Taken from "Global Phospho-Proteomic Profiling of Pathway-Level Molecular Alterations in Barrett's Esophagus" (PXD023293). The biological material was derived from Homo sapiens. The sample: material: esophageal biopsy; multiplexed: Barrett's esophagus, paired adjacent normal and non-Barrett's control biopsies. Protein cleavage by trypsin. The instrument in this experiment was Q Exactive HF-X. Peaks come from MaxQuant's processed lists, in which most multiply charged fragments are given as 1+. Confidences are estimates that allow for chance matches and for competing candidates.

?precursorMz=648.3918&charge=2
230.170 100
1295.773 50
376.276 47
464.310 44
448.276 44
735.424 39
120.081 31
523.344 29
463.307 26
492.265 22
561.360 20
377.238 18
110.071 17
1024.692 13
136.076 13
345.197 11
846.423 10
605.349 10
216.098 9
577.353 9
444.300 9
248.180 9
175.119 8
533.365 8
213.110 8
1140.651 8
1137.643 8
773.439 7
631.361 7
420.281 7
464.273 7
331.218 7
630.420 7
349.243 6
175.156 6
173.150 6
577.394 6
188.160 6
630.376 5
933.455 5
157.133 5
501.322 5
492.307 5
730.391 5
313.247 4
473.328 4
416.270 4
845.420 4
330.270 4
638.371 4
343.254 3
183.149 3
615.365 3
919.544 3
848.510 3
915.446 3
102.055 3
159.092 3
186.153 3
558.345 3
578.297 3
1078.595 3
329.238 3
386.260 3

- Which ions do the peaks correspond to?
  376.276 [y1 +K[TMT6plex]]; 523.344 [y2 +F]; 638.371 [y3 +D]; 735.424 [y4 +P]; 848.510 [y5 +I]; 919.544 [y6 +A]; 377.238 [b1 +[TMT6plex]-F]; 448.276 [b2 +A]; 561.360 [b3 +I]; 773.439 [b5 +PD]; 349.243 [a1]; 420.281 [a2]; 533.365 [a3]; 1295.773 [precursor]; 120.081 [F immonium]; 230.170 [cleaved tag]

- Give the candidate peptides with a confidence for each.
  [TMT6plex]-FAIPDFK[TMT6plex], probability 0.99

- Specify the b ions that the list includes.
  b1, b2, b3 and b5.